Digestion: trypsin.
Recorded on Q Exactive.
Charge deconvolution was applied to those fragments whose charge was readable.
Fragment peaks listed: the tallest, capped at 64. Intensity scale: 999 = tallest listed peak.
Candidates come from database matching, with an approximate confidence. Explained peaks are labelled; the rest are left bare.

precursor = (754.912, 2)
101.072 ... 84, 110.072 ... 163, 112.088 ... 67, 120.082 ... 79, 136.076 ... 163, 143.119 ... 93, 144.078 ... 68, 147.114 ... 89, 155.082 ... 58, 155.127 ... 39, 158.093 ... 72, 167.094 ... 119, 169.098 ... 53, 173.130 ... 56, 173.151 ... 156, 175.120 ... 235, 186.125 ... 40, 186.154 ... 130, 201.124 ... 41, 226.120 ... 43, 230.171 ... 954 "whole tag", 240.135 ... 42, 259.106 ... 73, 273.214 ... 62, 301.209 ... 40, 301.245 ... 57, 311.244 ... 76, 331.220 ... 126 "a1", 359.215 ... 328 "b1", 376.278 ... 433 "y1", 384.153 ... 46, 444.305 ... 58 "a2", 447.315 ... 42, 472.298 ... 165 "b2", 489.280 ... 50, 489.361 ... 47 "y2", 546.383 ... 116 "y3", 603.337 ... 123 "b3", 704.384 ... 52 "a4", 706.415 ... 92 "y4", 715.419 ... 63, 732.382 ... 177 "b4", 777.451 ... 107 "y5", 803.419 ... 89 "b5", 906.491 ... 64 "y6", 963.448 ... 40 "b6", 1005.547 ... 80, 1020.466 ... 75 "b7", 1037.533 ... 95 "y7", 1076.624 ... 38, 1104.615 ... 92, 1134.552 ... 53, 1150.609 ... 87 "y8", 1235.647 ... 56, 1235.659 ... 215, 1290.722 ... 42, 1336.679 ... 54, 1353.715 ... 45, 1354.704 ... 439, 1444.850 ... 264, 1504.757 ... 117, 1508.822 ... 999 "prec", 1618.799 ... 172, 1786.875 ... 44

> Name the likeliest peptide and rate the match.
[+229.1629]-EIMEAC[+57.0215]GIK[+229.1629] (prob. 99%)

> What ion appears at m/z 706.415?
The ion y4 accounts for m/z 706.415: the last 4 residues (CGIK), charge 1+.

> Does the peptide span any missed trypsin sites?
Zero missed sites.